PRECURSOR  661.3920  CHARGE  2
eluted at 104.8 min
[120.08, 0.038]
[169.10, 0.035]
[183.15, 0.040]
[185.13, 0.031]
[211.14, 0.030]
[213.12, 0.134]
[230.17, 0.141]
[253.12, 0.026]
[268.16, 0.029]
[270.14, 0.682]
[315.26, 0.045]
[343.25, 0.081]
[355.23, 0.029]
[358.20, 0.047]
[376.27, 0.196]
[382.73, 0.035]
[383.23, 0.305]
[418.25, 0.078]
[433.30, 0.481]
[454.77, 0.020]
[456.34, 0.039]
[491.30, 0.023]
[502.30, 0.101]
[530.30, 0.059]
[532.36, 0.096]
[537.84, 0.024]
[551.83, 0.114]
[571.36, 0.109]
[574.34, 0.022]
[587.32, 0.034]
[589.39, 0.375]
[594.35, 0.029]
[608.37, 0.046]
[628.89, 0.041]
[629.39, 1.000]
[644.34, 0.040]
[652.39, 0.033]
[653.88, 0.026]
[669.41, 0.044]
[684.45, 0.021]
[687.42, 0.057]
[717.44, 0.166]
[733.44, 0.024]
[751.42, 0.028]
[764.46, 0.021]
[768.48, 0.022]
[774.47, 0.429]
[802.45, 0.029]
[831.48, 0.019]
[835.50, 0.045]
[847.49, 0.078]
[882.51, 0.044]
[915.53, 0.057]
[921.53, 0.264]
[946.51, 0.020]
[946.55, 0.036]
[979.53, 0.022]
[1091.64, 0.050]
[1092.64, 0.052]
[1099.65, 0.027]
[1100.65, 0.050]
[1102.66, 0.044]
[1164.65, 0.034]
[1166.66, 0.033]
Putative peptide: [TMT6plex]-ILDLM[Oxidation]DK[TMT6plex]
Assignment confidence: 90%
Mods: a TMT 6/10/11-plex tag on the N-terminus, oxidation on M5 and a TMT 6/10/11-plex tag on K7 | Chemical formula: C53[13C]8H106N10[15N]2O17S | Backbone bonds with an ion: 6 of 6 | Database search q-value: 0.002 | Protein: ATP-dependent RNA helicase me31b (me31B, P23128) | Protein's organism: Drosophila melanogaster | Neutral mass: 1320.769 Da | Order taken from the database: none
Fragment assignments:
[120.08, 0.038] "?"
[169.10, 0.035] "?"
[183.15, 0.040] "?"
[185.13, 0.031] "?"
[211.14, 0.030] "?"
[213.12, 0.134] "?"
[230.17, 0.141] "tag ion"
[253.12, 0.026] "?"
[268.16, 0.029] "?"
[270.14, 0.682] "?"
[315.26, 0.045] "a_1"
[343.25, 0.081] "b_1"
[355.23, 0.029] "?"
[358.20, 0.047] "?"
[376.27, 0.196] "y_1"
[382.73, 0.035] "?"
[383.23, 0.305] "?"
[418.25, 0.078] "?"
[433.30, 0.481] "?"
[454.77, 0.020] "?"
[456.34, 0.039] "b_2"
[491.30, 0.023] "y_2"
[502.30, 0.101] "?"
[530.30, 0.059] "?"
[532.36, 0.096] "?"
[537.84, 0.024] "?"
[551.83, 0.114] "?"
[571.36, 0.109] "b_3"
[574.34, 0.022] "y_3-CH4SO"
[587.32, 0.034] "?"
[589.39, 0.375] "?"
[594.35, 0.029] "?"
[608.37, 0.046] "?"
[628.89, 0.041] "?"
[629.39, 1.000] "prec-CH4SO²⁺"
[644.34, 0.040] "?"
[652.39, 0.033] "prec-H2O²⁺"
[653.88, 0.026] "?"
[669.41, 0.044] "?"
[684.45, 0.021] "b_4"
[687.42, 0.057] "y_4-CH4SO"
[717.44, 0.166] "?"
[733.44, 0.024] "?"
[751.42, 0.028] "y_4"
[764.46, 0.021] "?"
[768.48, 0.022] "?"
[774.47, 0.429] "?"
[802.45, 0.029] "y_5-CH4SO"
[831.48, 0.019] "b_5"
[835.50, 0.045] "?"
[847.49, 0.078] "?"
[882.51, 0.044] "b_6-CH4SO"
[915.53, 0.057] "y_6-CH4SO"
[921.53, 0.264] "?"
[946.51, 0.020] "b_6"
[946.55, 0.036] "?"
[979.53, 0.022] "y_6"
[1091.64, 0.050] "?"
[1092.64, 0.052] "?"
[1099.65, 0.027] "?"
[1100.65, 0.050] "?"
[1102.66, 0.044] "?"
[1164.65, 0.034] "?"
[1166.66, 0.033] "?"

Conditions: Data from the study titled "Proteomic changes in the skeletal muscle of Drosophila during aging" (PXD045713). Sample: Drosophila melanogaster. Sample details: run type: fraction series; strain: w1118; material: thorax (skeletal muscle), male; mixed conditions: age 1 week and 8 weeks; fraction: 3. Peptides were produced with trypsin as the protease. Acquisition: HCD on Orbitrap Fusion.